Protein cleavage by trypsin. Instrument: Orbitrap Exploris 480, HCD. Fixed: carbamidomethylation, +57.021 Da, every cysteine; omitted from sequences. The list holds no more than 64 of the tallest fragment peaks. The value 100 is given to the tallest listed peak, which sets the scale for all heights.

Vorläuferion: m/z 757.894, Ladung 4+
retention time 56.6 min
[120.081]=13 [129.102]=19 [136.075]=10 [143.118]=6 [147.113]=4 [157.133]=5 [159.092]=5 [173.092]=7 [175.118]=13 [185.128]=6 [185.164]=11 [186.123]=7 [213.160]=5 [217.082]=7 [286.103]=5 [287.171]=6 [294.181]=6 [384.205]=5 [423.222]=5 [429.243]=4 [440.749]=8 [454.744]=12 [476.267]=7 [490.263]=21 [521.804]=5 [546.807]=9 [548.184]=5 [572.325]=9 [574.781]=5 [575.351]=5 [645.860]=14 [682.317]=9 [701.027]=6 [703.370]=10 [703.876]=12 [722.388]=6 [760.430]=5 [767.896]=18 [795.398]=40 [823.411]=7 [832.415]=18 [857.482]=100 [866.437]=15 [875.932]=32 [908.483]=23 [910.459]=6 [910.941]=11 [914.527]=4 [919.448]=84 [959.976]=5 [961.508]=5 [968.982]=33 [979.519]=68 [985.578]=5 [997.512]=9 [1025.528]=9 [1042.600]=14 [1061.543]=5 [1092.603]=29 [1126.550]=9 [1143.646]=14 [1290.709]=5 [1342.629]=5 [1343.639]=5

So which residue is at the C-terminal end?
R = arginine.

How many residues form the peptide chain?
Number of residues: 29.

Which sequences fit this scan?
LDAHTSGLLALVSSEEDFTGKPGQSTVLR
Estimated confidence: 0.99

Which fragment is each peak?
175.118 = y(1)+, 575.351 = y(5)+, 760.430 = y(7)+, 857.482 = y(8)+, 429.243 = y(8)++, 985.578 = y(9)+, 1042.600 = y(10)+, 521.804 = y(10)++, 1143.646 = y(11)+, 572.325 = y(11)++, 1290.709 = y(12)+, 645.860 = y(12)++, 703.370 = y(13)++, 767.896 = y(14)++, 832.415 = y(15)++, 875.932 = y(16)++, 919.448 = y(17)++, 968.982 = y(18)++, 1025.528 = y(19)++, 682.317 = b(7)+, 795.398 = b(8)+, 908.483 = b(9)+, 454.744 = b(9)++, 979.519 = b(10)+, 490.263 = b(10)++, 1092.603 = b(11)+, 546.807 = b(11)++, 823.411 = y(15)-H2O++, 910.941 = y(17)-NH3++, 959.976 = y(18)-H2O++, 961.508 = b(10)-H2O+, 1126.550 = b(22)-NH3++, 157.133 = internal LA-CO, 185.128 = internal LA, 185.164 = internal LV-CO, 186.123 = internal GK, 213.160 = internal LV, 217.082 = internal SE, 287.171 = internal TGK, 120.081 = immonium F, 703.876 = y(13)++ M+1